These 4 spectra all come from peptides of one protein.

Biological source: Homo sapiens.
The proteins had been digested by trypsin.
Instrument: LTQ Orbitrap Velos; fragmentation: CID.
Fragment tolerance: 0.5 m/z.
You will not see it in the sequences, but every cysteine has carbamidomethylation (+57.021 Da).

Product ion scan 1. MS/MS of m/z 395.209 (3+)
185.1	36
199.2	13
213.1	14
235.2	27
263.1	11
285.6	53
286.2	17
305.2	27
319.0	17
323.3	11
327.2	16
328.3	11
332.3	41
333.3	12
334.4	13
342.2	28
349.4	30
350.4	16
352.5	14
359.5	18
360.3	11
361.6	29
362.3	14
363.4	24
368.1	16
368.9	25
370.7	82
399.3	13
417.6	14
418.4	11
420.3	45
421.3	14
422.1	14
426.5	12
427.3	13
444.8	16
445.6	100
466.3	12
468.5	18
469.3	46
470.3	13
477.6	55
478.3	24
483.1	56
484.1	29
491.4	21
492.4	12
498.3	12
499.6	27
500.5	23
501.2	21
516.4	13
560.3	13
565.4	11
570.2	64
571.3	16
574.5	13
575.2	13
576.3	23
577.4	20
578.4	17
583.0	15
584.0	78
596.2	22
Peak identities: y1 (185.1); y4++ (285.6); y2 (332.3); y5++ (342.2); b7-H2O++ (349.4); y6++ (370.7); y7++ (420.3); y3 (469.3); y3 isotope (470.3); y8++ (477.6); b5 (501.2); y4 (570.2); y4 isotope (571.3)
Peptide call: QTDVGITHFR(+10)
Confidence: near certain
Not ruled out: none in contention

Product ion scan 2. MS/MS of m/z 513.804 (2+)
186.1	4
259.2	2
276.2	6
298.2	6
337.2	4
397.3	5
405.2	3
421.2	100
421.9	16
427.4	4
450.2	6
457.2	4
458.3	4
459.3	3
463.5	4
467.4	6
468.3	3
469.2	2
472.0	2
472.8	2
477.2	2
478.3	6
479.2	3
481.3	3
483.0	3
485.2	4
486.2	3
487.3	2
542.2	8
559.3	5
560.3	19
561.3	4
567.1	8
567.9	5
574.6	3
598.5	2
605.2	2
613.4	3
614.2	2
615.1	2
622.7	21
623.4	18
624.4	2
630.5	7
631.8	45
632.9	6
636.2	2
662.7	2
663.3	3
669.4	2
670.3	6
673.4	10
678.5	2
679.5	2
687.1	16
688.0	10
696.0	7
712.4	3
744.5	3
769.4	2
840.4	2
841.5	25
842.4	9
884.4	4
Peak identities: b2 (186.1); y2 (298.2); y3 (397.3); y7++ (421.2); b5-NH3 (450.2); b5 (467.4); y4 (560.3); y4 isotope (561.3); y5 (673.4); b7-NH3 (712.4); y6 (744.5); y7 (841.5)
Peptide call: ANPALYVLR(+10)
Confidence: near certain
Not ruled out: none in contention

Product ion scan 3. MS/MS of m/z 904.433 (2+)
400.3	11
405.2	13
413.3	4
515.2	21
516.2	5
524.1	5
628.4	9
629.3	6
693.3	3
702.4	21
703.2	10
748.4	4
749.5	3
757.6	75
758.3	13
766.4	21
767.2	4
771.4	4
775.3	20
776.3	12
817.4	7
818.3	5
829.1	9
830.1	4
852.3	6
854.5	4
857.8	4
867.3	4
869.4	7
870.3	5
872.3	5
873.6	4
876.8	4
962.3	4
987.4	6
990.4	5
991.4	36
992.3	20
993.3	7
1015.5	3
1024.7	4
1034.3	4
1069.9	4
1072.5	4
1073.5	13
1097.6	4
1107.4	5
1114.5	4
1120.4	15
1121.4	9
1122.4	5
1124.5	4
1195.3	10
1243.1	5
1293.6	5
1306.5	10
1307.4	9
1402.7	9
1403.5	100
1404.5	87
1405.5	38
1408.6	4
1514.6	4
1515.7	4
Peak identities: y3 (400.3); b3 (405.2); y4 (515.2); y4 isotope (516.2); y5 (628.4); y11++ (702.4); y12-H2O++ (757.6); y12++ (766.4); y6 (775.3); y6 isotope (776.3); b6 (817.4); y8 (991.4); y8 isotope (992.3); b8-H2O (1015.5); y9 (1120.4); y9 isotope (1121.4); b10 (1293.6); y10 (1306.5); y10 isotope (1307.4); y11 (1403.5); y11 isotope (1404.5); b11 (1408.6); y12-NH3 (1514.6); y12-NH3 isotope (1515.7)
Peptide call: YIQPWESEFIDSQR(+10)
Confidence: near certain
Not ruled out: none in contention

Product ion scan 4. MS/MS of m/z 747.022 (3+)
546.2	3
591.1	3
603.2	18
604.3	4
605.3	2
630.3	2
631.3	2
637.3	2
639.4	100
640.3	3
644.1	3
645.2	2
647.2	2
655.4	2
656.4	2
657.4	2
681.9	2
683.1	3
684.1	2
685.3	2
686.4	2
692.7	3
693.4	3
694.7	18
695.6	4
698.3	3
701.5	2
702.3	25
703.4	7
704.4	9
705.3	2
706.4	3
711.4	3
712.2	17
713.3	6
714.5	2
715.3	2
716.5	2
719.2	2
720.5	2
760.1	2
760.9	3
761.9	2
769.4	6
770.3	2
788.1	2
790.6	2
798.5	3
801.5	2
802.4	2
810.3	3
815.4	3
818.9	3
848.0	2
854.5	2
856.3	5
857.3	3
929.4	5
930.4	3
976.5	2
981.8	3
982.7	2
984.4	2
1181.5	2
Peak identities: y4 (546.2); y5 (603.2); y5 isotope (604.3); y6 (702.3); y6 isotope (703.4); b12-NH3++ (704.4); b13++ (769.4); y7 (815.4); b14++ (818.9); b7 (856.3); b7 isotope (857.3); b10 (1181.5)
Peptide call: YLTEHPDPNNENIVGYNNK(+8)
Confidence: near certain
Not ruled out: none in contention

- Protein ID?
  Pre-mRNA-processing-splicing factor 8 (PRPF8, Q6P2Q9).